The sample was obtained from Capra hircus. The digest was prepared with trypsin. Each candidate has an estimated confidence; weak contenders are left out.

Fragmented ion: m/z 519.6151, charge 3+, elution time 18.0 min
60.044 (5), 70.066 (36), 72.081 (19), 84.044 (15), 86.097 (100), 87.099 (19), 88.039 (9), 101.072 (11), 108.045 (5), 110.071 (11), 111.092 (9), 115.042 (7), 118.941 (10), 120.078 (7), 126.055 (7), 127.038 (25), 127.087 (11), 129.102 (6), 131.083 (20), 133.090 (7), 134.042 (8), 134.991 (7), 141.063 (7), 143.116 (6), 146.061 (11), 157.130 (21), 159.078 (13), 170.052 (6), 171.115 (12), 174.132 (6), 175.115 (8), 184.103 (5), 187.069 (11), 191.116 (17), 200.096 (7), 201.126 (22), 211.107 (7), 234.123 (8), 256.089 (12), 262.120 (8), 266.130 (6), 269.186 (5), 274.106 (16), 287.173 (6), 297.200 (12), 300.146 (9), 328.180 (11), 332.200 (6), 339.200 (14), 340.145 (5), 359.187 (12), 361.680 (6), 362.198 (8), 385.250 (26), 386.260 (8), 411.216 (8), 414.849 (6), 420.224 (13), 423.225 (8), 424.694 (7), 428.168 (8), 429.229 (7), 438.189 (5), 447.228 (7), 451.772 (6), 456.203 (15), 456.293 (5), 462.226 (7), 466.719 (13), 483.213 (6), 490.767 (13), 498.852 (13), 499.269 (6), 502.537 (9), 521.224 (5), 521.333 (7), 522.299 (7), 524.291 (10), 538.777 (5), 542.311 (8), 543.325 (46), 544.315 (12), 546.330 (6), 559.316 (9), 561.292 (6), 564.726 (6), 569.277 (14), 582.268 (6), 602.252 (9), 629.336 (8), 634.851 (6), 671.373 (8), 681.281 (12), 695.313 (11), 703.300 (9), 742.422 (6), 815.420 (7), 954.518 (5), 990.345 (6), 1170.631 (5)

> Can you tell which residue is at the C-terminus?
It is arginine (R).

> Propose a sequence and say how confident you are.
#1 ASDISLLDAQSAPLR, 0.99

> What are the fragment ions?
60.04 (imm. S); 70.07 (imm. P); 84.04 (imm. Q-NH3); 86.10 (imm. L/I); 88.04 (imm. D); 101.07 (imm. Q); 131.08 (a2); 141.06 (b2-H2O); 159.08 (b2); 256.09 (b3-H2O); 274.11 (b3); 385.25 (y3); 420.22 (y8-H2O^2+); 429.23 (y8^2+); 456.20 (b5-H2O); 456.29 (y4); 542.31 (y10^2+); 543.33 (y5); 671.37 (y6); 742.42 (y7); 815.42 (b8); 1170.63 (y11)

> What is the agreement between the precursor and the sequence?
The calculated m/z equals 519.6141; accordingly, the error equals +1.9 ppm.

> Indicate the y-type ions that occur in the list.
y3, y4, y5, y6, y7, y8, y10 and y11.